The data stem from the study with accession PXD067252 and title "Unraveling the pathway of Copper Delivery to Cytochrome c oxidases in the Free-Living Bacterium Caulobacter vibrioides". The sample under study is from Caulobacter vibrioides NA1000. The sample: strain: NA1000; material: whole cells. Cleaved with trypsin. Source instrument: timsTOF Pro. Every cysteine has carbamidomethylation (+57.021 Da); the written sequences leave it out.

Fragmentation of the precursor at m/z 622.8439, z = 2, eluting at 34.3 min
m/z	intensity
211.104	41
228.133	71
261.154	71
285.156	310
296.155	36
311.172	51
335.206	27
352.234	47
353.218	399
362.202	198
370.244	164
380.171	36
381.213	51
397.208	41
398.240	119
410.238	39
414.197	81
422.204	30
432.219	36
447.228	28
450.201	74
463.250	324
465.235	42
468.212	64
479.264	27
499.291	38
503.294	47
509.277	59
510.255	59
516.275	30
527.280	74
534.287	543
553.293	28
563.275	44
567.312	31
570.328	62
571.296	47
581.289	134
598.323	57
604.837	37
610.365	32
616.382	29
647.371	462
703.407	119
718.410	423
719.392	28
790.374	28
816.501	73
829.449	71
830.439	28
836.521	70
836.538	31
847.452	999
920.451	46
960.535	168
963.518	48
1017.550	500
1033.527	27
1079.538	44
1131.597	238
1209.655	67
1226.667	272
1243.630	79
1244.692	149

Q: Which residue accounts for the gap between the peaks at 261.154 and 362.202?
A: Peak-to-peak difference 101.048; matches threonine (T), residue mass 101.048.

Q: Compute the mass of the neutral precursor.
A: Neutral mass = 2 × (m/z − 1.00728) = 1243.673 Da.

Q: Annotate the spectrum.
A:
y3: 261.154
y4: 362.202
y5: 463.250
y6: 534.287
y7: 647.371
y8: 718.410
y9: 847.452
y10: 960.535
y11: 1017.550
y11++: 509.277
y12: 1131.597
b2: 228.133
b3: 285.156
b4: 398.240
b5: 527.280
b6: 598.323
y6-H2O: 516.275
y9-H2O: 829.449
b2-NH3: 211.104
b4-NH3: 381.213
b5-NH3: 510.255
b6-NH3: 581.289
a4: 370.244
int NGLE: 414.197

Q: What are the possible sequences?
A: LNGLEALATTGGK
Posterior probability: 99%
Other candidates: none found

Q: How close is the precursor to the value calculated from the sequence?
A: The deviation from the calculated m/z of 622.8459 is -3.2 ppm.

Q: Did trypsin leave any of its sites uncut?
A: Zero missed sites.

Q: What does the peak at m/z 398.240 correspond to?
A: mz=398.240; ion=b4; description=the first 4 residues (LNGL), charge 1+